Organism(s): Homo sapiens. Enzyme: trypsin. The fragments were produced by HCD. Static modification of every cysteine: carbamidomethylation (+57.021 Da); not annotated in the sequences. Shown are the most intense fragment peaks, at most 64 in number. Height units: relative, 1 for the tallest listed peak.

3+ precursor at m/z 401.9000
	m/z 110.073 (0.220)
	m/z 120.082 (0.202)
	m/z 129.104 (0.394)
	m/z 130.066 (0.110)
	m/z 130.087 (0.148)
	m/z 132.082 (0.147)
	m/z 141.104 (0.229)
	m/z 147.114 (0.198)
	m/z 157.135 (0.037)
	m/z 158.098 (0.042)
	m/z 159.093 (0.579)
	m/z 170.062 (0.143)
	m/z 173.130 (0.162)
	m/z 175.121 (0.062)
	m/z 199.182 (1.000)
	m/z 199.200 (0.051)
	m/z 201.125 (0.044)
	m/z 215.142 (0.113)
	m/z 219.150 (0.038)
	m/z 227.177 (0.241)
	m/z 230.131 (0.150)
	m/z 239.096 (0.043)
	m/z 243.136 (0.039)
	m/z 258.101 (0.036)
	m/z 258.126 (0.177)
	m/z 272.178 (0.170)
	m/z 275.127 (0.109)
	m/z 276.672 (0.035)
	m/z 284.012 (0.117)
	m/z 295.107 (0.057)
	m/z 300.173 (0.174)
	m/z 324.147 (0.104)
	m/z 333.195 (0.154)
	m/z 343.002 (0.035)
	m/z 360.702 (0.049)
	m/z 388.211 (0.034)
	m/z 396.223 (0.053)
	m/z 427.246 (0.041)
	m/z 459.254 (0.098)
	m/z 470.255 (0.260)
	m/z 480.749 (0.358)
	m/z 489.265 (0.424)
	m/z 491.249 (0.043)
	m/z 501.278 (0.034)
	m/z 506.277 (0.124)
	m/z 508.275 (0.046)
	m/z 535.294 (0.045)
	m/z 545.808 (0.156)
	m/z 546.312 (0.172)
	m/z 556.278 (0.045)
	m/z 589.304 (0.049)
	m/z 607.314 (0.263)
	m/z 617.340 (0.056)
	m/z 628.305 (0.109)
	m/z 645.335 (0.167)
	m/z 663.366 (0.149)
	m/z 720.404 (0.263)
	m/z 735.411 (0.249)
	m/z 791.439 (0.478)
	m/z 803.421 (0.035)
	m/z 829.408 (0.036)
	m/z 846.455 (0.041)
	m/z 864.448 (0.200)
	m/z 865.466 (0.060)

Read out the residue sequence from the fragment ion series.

The precursor is at m/z 401.9000, its charge is 3+, and its neutral mass is 1202.678 Da.

y-ion ladder, read starting at the C-terminus, from H2O plus a proton (19.018):
y1 147.114: +128.096 = K
y2 333.195: +186.081 = W
y3 470.255: +137.060 = H
y4 607.314: +137.059 = H
y5 720.404: +113.090 = L/I
y6 791.439: +71.035 = A
What remains between the final y ion and the whole peptide (MH+)? 412.25 = residues left unassigned

Partial sequence: <gap 412.25>ALHHWK. L = Leu or Ile.

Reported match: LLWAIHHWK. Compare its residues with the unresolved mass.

LLW weighs 412.247, for the gap of 412.25.
The whole peptide comes to 1202.671 Da, against 1202.678 measured.

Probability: 99%
Fragment ions:
- 110.073: H immonium
- 129.104: y1-H2O
- 130.087: y1-NH3
- 147.114: y1
- 159.093: W immonium
- 199.182: a2
- 227.177: b2
- 230.131: internal-WA-CO
- 258.126: internal-WA
- 272.178: internal-LW-CO
- 275.127: internal-HH
- 300.173: internal-LW
- 324.147: internal-HW
- 333.195: y2
- 360.702: y5++
- 388.211: internal-IHH
- 396.223: y6++
- 427.246: b7-H2O++
- 459.254: internal-AIHH
- 470.255: y3
- 480.749: y7-NH3++
- 489.265: y7++
- 508.275: internal-WAIH
- 545.808: y8++
- 546.312: y8++ M+1
- 589.304: y4-H2O
- 607.314: y4
- 720.404: y5
- 791.439: y6